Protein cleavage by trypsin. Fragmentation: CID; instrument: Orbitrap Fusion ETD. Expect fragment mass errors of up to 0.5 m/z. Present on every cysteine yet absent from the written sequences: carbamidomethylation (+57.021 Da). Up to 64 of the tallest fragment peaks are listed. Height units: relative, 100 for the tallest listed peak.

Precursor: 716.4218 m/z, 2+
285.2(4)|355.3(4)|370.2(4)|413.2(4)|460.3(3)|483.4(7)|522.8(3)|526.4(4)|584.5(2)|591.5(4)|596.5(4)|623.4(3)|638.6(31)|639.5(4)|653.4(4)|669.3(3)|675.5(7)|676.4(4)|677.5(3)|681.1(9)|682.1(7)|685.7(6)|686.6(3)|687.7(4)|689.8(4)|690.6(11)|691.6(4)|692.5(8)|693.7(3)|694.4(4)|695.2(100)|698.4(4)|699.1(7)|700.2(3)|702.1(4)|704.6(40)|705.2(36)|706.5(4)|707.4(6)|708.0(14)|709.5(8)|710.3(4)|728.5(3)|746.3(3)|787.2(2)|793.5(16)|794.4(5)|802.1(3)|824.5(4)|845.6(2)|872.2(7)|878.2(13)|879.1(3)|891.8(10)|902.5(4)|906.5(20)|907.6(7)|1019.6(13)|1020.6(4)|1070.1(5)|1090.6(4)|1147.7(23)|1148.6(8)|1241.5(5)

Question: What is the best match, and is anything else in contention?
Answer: (+43.01)-LKGAILTTMLATR
Posterior probability: 0.90

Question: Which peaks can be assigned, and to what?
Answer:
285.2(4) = b2|355.3(4) = unassigned|370.2(4) = unassigned|413.2(4) = b4|460.3(3) = y4|483.4(7) = unassigned|522.8(3) = unassigned|526.4(4) = b5|584.5(2) = unassigned|591.5(4) = y5|596.5(4) = unassigned|623.4(3) = unassigned|638.6(31) = y12(2+)|639.5(4) = unassigned|653.4(4) = unassigned|669.3(3) = unassigned|675.5(7) = unassigned|676.4(4) = unassigned|677.5(3) = unassigned|681.1(9) = unassigned|682.1(7) = unassigned|685.7(6) = unassigned|686.6(3) = unassigned|687.7(4) = unassigned|689.8(4) = unassigned|690.6(11) = unassigned|691.6(4) = unassigned|692.5(8) = y6|693.7(3) = y6+i|694.4(4) = unassigned|695.2(100) = unassigned|698.4(4) = unassigned|699.1(7) = unassigned|700.2(3) = unassigned|702.1(4) = unassigned|704.6(40) = unassigned|705.2(36) = unassigned|706.5(4) = unassigned|707.4(6) = unassigned|708.0(14) = unassigned|709.5(8) = unassigned|710.3(4) = unassigned|728.5(3) = unassigned|746.3(3) = unassigned|787.2(2) = unassigned|793.5(16) = y7|794.4(5) = y7+i|802.1(3) = unassigned|824.5(4) = b8-NH3|845.6(2) = unassigned|872.2(7) = unassigned|878.2(13) = unassigned|879.1(3) = unassigned|891.8(10) = unassigned|902.5(4) = unassigned|906.5(20) = y8|907.6(7) = y8+i|1019.6(13) = y9|1020.6(4) = y9+i|1070.1(5) = unassigned|1090.6(4) = y10|1147.7(23) = y11|1148.6(8) = y11+i|1241.5(5) = unassigned

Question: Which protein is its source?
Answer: Calcium/calmodulin-dependent protein kinase type II subunit alpha (Camk2a, P11798), residues 299 to 311; number of other genes with the same peptide: 2.

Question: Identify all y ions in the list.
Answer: y4, y5, y6, y7, y8, y9, y10, y11 and y12.

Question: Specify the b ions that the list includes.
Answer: b2, b4 and b5.

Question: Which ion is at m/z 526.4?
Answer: The ion observed at m/z 526.4 is b5. It represents the first 5 residues (LKGAI), charge 1+.